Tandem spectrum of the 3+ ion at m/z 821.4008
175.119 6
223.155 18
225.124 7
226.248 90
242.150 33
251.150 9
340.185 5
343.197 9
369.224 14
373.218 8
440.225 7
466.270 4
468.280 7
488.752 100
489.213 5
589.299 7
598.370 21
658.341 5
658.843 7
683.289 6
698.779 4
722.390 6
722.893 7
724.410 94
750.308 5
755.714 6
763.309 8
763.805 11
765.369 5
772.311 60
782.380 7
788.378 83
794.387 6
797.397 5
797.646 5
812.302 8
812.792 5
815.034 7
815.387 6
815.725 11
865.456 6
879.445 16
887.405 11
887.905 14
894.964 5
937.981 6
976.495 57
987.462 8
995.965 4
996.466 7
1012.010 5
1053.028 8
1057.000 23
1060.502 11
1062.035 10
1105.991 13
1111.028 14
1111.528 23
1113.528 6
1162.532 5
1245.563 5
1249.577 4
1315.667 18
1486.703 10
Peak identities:
175.119: y1 +R
369.224: y3 +PP
879.445: y8
440.225: y8(2+)
976.495: y9 +P
488.752: y9(2+)
1315.667: y12 +PLE
658.341: y12(2+)
722.390: y13(2+) +K
1060.502: y18(2+)
1111.028: y19(2+) +T
242.150: b2 +LQ
343.197: b3 +T
1486.703: b12
765.369: y7-17
937.981: y17-98(2+)
1062.035: y19-98(2+)
225.124: b2-17
815.725: precursor-17(3+)
340.185: PLE internal
468.280: KPLE internal
658.843: y12(2+) 13C
722.893: y13(2+) 13C
1111.528: y19(2+) 13C
Assignment: LQTFS(ph)SFQKPLEPPNNNAPPR
ID confidence: 0.50
Not ruled out: LQTFSS(ph)FQKPLEPPNNNAPPR - 0.45
The doubt is over which residue is modified.

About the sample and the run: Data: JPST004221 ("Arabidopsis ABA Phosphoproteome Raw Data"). The sample is from Arabidopsis thaliana. Experimental condition: strain: Col-0; genotype: wild type; material: root; treatment: abscisic acid (ABA); dose: 50 µM; time: 0 min; extract: phosphopeptide enrichment (HAMMOC). The proteins underwent trypsin digestion. Acquisition details: instrument Q Exactive, fragmentation HCD.